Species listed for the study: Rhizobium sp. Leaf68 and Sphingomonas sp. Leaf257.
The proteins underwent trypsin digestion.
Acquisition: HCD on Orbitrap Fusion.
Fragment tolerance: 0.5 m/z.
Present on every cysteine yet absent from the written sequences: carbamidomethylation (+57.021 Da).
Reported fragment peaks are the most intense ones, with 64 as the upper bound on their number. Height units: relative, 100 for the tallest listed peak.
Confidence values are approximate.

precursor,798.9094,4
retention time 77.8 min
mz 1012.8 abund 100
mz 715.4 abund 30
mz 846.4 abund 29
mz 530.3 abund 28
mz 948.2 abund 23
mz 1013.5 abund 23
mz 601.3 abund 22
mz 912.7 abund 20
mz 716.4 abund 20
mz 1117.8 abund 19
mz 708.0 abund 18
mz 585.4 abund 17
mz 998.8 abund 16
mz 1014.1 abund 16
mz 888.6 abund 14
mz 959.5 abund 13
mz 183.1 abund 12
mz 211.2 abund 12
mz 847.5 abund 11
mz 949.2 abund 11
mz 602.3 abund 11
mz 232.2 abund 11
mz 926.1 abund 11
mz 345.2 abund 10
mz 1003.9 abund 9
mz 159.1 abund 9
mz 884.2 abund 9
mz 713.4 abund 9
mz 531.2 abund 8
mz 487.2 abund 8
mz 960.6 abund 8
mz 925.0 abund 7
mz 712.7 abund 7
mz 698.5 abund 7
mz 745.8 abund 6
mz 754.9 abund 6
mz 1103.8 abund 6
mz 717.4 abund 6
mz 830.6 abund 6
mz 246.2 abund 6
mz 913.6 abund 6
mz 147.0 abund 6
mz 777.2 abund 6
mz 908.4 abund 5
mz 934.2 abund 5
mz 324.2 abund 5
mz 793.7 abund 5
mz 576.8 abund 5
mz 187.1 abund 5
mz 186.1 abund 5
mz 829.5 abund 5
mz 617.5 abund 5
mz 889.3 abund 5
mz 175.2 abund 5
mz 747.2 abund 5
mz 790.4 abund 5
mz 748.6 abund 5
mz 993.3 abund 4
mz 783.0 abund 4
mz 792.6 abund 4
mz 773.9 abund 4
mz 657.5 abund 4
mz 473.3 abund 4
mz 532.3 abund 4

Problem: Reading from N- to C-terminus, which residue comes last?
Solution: R, arginine.

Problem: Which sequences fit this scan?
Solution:
- FRTGNSTIDYIRPSGTGAEPLLMNAGQIGR, probability 99%

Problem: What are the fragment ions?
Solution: 175.2 (y1), 232.2 (y2), 345.2 (y3), 473.3 (y4), 530.3 (y5), 531.2 (y5+i), 585.4 (y11²⁺), 601.3 (y6), 602.3 (y6+i), 708.0 (b20³⁺), 715.4 (y7), 846.4 (y8), 847.5 (y8+i), 884.2 (b16²⁺), 888.6 (b25³⁺), 912.7 (b17²⁺), 948.2 (b18²⁺), 959.5 (y9), 960.6 (y9+i), 1003.9 (b19-NH3²⁺ or b19-H2O²⁺), 1012.8 (b19²⁺), 1117.8 (b21²⁺)

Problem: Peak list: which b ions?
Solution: b16, b17, b18, b19, b20, b21 and b25.

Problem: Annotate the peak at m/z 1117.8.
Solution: m/z 1117.8 is identified as b21²⁺, representing the first 21 residues (FRTGNSTIDYIRPSGTGAEPL), charge 2+.